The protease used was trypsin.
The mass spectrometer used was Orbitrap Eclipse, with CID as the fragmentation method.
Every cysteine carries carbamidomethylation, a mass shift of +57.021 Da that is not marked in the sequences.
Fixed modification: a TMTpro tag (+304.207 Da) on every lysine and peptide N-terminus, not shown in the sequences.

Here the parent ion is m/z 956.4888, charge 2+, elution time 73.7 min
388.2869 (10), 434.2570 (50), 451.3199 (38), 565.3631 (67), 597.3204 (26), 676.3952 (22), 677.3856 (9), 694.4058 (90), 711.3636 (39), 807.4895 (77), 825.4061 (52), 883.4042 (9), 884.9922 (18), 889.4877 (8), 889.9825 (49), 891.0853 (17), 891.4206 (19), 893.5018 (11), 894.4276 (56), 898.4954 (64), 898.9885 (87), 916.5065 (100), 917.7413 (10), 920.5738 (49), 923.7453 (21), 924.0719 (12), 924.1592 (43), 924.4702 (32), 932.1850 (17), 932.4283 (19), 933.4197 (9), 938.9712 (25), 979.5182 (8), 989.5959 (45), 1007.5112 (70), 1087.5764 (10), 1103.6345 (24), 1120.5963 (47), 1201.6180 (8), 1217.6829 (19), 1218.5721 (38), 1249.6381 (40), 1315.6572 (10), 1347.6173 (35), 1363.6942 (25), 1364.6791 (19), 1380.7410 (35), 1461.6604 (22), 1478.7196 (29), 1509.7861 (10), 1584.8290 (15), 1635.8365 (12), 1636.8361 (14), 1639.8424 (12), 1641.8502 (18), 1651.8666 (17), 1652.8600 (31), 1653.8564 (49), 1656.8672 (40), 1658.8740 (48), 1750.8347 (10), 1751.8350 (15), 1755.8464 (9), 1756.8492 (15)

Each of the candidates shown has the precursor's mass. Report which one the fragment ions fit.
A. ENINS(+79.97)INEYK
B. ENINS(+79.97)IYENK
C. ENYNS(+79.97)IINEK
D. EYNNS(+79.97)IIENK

EYNNS(+79.97)IIENK, listed as D. Count of matched b and y ions: 5 for A, 9 for B, 13 for C and 16 for D.

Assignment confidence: almost certain, 99%
Labelled peaks:
434.2570  b(1)
451.3199  y(1)
565.3631  y(2)
597.3204  b(2)
676.3952  y(3)-H2O
677.3856  y(3)-NH3
694.4058  y(3)
711.3636  b(3)
807.4895  y(4)
825.4061  b(4)
894.4276  b(5)-H3PO4
920.5738  y(5)
989.5959  y(6)-H3PO4
1007.5112  b(6)-H3PO4
1087.5764  y(6)
1103.6345  y(7)-H3PO4
1120.5963  b(7)-H3PO4
1201.6180  y(7)
1217.6829  y(8)-H3PO4
1218.5721  b(7)
1249.6381  b(8)-H3PO4
1315.6572  y(8)
1347.6173  b(8)
1380.7410  y(9)-H3PO4
1461.6604  b(9)
1478.7196  y(9)